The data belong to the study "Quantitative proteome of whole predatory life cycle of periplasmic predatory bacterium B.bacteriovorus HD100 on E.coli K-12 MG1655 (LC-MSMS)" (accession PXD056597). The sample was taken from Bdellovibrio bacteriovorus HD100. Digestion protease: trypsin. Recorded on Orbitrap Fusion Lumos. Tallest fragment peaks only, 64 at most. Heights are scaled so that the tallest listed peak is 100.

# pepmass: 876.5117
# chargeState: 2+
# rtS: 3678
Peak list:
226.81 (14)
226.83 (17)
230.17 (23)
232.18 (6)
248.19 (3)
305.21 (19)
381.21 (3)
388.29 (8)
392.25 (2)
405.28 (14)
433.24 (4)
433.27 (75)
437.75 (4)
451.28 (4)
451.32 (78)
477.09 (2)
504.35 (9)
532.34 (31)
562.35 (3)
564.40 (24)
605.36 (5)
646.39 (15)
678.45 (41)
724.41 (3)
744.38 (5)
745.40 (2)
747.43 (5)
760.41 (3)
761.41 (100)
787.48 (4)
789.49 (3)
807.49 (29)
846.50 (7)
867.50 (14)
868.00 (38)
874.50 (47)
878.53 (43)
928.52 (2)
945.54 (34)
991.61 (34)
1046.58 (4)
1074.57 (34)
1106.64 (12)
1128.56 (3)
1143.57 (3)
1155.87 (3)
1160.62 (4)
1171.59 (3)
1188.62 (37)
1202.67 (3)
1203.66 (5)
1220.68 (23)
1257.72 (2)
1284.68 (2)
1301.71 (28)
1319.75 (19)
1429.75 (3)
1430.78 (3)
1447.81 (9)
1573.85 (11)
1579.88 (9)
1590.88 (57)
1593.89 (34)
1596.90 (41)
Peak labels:
* 761.41 = b4
* 451.32 = y1
* 433.27 = b1
* 874.50 = b5
* 878.53 = y5
* 678.45 = y3
* 868.00 = parent-NH3++
* 1188.62 = b8
* 991.61 = y6
* 945.54 = b6
* 1074.57 = b7
* 532.34 = b2
* 807.49 = y4
* 1301.71 = b9
* 564.40 = y2
* 1220.68 = y8
* 1319.75 = y9
* 305.21 = tag ion
* 646.39 = b3
* 405.28 = a1
* 867.50 = parent-H2O++
* 1106.64 = y7
* 504.35 = a2
* 846.50 = a5
* 1203.66 = y8-NH3
* 744.38 = b4-NH3
* 1160.62 = a8
* 1046.58 = a7
* 789.49 = y4-H2O
* 1171.59 = b8-NH3
* 1202.67 = y8-H2O
* 1284.68 = b9-NH3
* 928.52 = b6-NH3
Proposed sequence: (tmtpro)-QVNDIAENIK(tmtpro)
Match probability: 99%
Runners-up: none found
Mods: a TMTpro tag on the N-terminus and a TMTpro tag on K10; Elemental formula: C64[13C]14H132N16[15N]4O24; Theoretical neutral mass: 1751.0074 Da; Share of listed intensity explained: 74%; Bonds covered: 9 of 9; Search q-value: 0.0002; Taxon: Bdellovibrio bacteriovorus; Measured neutral mass: 1751.009 Da; Order taken from the database: none